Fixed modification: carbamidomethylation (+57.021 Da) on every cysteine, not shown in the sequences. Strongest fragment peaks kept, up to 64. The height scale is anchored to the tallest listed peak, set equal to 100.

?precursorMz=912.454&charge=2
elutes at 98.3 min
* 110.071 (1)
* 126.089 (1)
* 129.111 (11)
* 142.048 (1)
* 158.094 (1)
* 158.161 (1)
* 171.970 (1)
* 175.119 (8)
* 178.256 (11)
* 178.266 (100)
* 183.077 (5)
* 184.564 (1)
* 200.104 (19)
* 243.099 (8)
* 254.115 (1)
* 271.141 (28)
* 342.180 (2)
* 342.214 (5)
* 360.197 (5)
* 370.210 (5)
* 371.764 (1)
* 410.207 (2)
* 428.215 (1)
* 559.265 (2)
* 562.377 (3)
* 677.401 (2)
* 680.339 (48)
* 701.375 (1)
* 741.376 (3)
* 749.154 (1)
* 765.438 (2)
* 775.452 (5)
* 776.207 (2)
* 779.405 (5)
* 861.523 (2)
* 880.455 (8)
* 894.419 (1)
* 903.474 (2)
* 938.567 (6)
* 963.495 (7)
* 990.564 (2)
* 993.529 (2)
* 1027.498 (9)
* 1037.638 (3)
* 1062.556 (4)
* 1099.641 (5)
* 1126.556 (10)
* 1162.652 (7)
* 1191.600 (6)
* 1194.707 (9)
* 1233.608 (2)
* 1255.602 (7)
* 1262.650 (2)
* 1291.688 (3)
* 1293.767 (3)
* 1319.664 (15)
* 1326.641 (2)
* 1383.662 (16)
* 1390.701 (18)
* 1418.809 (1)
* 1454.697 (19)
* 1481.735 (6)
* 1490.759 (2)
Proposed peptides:
1. AQAVAGAEVM(+15.99)TVPSSFSR - very high, 99%
Mods: oxidation on M10; Molecular formula: C77H126N22O27S; Theoretical neutral mass: 1822.8883 Da; Bonds covered: 12 of 17; Protein: Amidohydrolase protein (RHE_CH03761, Q2K3S6); Position in protein: 166-183; Organism: Rhizobium etli; Precursor neutral mass: 1822.893 Da
Annotated peaks: [(680.339, "y6"), (271.141, "b3"), (200.104, "b2"), (1454.697, "y14"), (1390.701, "y14-64"), (1383.662, "y13"), (1319.664, "y13-64"), (1126.556, "y10"), (1027.498, "y9"), (175.119, "y1"), (880.455, "y8"), (963.495, "y9-64"), (1255.602, "y11"), (1191.600, "y11-64"), (370.210, "b4"), (183.077, "b2-17"), (779.405, "y7"), (342.214, "a4"), (1062.556, "y10-64"), (1262.650, "y12-64"), (1326.641, "y12"), (254.115, "b3-17"), (158.094, "y1-17")]

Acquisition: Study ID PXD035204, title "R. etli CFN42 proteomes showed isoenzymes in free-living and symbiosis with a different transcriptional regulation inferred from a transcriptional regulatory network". Organism of origin: Rhizobium etli CFN 42. Protein digestion was performed with trypsin. Instrument used: LTQ. Fragmentation used: HCD.